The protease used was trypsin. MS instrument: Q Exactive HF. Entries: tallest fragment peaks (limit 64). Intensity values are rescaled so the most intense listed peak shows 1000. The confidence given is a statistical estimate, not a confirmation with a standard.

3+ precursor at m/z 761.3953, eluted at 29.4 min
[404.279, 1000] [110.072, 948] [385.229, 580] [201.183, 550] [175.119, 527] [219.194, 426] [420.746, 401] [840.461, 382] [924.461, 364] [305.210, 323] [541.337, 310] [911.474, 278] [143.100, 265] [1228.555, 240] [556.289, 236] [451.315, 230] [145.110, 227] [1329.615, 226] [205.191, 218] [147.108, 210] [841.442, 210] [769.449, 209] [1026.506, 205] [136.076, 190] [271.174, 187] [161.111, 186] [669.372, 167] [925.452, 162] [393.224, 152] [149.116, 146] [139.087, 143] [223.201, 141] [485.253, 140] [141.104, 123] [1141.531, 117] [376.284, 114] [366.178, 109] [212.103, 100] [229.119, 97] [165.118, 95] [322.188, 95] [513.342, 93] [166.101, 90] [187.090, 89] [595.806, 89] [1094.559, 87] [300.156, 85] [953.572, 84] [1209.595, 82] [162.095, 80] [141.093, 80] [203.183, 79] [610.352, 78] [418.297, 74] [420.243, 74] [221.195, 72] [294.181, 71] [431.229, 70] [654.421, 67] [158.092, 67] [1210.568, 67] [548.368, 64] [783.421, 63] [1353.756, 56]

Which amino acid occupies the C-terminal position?
Arginine, symbol R.

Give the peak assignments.
110.07  Imm-H
136.08  Imm-Y
158.09  y1-17
175.12  y1
229.12  internal LD
271.17  b2^2
300.16  internal LDA
305.21  whole tag
322.19  y2
366.18  internal HLD
376.28  a1
385.23  b4^2
393.22  y3
404.28  b1
420.75  b5^2
513.34  a2
541.34  b2
556.29  y4
654.42  b3
669.37  y5
769.45  b4
783.42  y6
911.47  y8
953.57  b6
1026.51  y9
1141.53  y10
1210.57  y11-18
1228.56  y11
1329.62  y12

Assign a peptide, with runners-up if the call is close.
(itraq8)-VHLDAITSDN(deam)AGNIYAFR
Confidence: 0.98

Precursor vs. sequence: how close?
-0.2 ppm, based on a calculated m/z of 761.3955.

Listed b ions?
b1, b2, b3, b4, b5 and b6.

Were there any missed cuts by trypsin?
No missed sites.